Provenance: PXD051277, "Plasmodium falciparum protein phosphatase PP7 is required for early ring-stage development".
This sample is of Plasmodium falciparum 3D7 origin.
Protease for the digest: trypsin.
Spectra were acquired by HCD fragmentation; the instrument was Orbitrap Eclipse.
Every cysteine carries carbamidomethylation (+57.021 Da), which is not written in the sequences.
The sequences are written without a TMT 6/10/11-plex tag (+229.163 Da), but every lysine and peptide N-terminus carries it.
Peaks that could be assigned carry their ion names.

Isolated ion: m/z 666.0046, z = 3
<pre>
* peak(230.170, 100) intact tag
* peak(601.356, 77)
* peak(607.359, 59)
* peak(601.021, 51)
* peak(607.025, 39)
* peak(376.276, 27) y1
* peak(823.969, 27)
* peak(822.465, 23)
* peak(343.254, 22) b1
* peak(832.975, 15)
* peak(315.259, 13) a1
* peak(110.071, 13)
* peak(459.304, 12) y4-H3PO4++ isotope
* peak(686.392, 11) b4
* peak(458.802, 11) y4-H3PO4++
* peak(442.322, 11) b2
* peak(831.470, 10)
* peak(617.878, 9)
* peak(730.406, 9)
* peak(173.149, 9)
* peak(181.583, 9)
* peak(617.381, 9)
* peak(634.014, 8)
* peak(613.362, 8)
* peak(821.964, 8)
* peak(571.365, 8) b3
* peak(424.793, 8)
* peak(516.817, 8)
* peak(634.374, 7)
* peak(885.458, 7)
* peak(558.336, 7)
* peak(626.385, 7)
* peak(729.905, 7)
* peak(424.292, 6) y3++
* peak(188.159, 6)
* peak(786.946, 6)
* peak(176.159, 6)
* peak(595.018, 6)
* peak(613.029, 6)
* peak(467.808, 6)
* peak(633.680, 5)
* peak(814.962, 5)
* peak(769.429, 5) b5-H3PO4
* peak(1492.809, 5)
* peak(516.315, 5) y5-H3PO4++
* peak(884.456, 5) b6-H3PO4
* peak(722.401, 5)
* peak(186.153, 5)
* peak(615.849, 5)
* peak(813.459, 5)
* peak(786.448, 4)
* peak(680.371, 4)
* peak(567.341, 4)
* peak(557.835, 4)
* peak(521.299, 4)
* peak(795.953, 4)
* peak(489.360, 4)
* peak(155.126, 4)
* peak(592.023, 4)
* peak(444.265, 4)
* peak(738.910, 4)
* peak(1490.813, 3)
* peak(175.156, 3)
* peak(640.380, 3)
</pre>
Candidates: {"LVEDT(ph)DS(ph)NKK": "high"}
Modified residues: phosphorylation on T5 and phosphorylation on S7
Elemental formula: C71[13C]12H143N16[15N]3O32P2
Calculated monoisotopic mass: 1994.9935 Da
Share of listed intensity explained: 30%
Bonds covered: 6 of 9
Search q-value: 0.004
Protein's organism: Plasmodium falciparum
Precursor neutral mass: 1994.992 Da
Residues whose order the peaks leave open: T5-S7, N8-K9